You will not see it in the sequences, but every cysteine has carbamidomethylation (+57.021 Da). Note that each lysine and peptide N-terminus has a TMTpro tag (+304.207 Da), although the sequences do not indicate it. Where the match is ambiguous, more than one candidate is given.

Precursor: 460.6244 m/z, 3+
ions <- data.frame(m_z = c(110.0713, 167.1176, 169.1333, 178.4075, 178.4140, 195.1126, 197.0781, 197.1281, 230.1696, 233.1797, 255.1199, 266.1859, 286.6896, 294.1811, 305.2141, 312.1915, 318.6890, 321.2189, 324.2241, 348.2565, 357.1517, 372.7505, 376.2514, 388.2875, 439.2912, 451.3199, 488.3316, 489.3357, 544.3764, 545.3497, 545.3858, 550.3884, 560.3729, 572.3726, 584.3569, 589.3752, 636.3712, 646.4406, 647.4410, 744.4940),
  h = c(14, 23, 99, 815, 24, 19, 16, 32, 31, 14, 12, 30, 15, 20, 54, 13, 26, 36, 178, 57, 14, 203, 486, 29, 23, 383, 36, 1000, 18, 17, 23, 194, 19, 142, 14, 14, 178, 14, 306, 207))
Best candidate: ALM(ox)PPVK
Certainty: 99%
Chemical formula: C51[13C]14H112N10[15N]4O15S; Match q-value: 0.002; Protein's organism: Homo sapiens; Measured neutral mass: 1378.851 Da
Fragment ions: 167.1176 = int(PP-CO) | 169.1333 = int(PV-CO) | 195.1126 = int(PP) | 197.1281 = int(PV) | 294.1811 = int(PPV) | 305.2141 = tag ion | 324.2241 = y3(2+) | 348.2565 = a1 | 372.7505 = y4(2+) | 376.2514 = b1 | 439.2912 = precursor-CH4SO(3+) | 451.3199 = y1 | 489.3357 = b2 | 550.3884 = y2 | 572.3726 = b3-CH4SO | 636.3712 = b3 | 647.4410 = y3 | 744.4940 = y4

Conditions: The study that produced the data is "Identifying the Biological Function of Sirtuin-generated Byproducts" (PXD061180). Organism(s): Homo sapiens. The sample: strain: HCT116; material: cell lysate; extract: soluble fraction after 48-58 °C heat gradient; multiplexed treatments: water control, O-acetyl-ADP-ribose, ADP-ribose, nicotinamide, NAD, AMP (1 mM each). Proteins were cut into peptides with trypsin. Fragmentation: HCD; instrument: Orbitrap Fusion Lumos.